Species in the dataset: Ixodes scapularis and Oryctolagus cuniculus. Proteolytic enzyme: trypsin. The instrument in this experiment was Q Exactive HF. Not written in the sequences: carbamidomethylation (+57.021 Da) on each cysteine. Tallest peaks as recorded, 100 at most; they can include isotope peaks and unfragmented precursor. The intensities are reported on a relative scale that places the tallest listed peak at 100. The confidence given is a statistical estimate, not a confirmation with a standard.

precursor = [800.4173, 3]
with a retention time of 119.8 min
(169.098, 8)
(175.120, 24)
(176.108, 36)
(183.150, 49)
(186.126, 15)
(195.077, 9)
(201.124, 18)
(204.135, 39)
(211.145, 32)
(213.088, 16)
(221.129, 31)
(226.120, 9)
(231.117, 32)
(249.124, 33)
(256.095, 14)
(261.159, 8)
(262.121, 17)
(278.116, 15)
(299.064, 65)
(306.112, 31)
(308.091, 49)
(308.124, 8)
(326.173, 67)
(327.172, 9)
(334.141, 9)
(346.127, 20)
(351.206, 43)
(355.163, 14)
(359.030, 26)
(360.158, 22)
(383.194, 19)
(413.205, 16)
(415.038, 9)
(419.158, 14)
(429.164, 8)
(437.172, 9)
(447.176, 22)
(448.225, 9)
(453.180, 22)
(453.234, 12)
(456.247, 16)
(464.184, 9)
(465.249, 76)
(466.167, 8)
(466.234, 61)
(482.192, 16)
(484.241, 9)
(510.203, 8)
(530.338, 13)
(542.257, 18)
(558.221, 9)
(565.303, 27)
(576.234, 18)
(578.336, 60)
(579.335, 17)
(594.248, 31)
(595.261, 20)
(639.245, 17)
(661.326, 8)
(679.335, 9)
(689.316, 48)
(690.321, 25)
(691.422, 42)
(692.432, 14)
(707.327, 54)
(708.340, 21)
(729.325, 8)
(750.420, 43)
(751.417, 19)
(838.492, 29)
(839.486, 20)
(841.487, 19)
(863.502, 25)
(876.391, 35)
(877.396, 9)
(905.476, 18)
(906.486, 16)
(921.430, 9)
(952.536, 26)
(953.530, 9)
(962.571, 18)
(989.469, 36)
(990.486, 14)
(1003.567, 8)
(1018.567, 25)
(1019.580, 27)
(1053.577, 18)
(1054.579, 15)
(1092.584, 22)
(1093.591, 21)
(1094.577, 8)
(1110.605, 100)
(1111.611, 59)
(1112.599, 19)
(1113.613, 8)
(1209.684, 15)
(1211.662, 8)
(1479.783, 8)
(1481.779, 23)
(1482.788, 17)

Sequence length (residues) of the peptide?
Number of residues: 22.

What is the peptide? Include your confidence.
FTETDIPIDGTVGTNFLLNFGK (99%)

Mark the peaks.
176.108: y3++, 186.126: y2-H2O, 204.135: y2, 221.129: a2, 231.117: b2-H2O, 249.124: b2, 326.173: int(DIP), 346.127: int(ETD), 351.206: y3, 360.158: b3-H2O, 383.194: int(PIDG), 447.176: int(TETD), 448.225: y4-NH3, 465.249: y4, 576.234: b5-H2O, 578.336: y5, 579.335: y5 13C, 594.248: b5, 679.335: a6, 689.316: b6-H2O, 690.321: b6-H2O 13C, 691.422: y6, 707.327: b6, 838.492: y7, 952.536: y8, 1053.577: y9, 1054.579: y9 13C, 1092.584: y10-H2O, 1093.591: y10-H2O 13C, 1110.605: y10, 1111.611: y10 13C, 1209.684: y11

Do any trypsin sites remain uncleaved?
None were missed.

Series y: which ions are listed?
y2, y3, y4, y5, y6, y7, y8, y9, y10 and y11.